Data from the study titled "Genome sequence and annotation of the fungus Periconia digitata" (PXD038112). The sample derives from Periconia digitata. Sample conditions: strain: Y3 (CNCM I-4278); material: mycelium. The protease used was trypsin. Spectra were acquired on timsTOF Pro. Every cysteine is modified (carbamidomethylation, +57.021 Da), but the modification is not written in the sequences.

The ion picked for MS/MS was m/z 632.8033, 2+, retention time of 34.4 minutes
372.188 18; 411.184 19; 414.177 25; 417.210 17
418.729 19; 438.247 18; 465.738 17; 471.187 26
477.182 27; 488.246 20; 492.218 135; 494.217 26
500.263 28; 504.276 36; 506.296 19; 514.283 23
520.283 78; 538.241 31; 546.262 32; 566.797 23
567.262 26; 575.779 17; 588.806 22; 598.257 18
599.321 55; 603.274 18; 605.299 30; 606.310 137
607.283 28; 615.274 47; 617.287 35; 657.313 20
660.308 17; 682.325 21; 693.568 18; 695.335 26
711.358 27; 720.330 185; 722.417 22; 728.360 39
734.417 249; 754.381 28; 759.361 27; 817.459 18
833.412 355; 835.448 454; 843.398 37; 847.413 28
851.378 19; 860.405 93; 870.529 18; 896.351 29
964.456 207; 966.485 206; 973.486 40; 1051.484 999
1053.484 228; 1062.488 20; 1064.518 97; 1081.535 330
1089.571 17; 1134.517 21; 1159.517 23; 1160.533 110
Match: NVSMLDLMDAR, probability 99%
Modified residues: none | Backbone bonds with an ion: 7 of 10 | Neutral mass: 1263.592 Da
Annotated peaks:
b4-18	414.177
y7^2	417.210
y4	492.218
y10-17^2	567.262
y10^2	575.779
y5	605.299
y6	720.330
y7	833.412
y8	964.456
y9	1051.484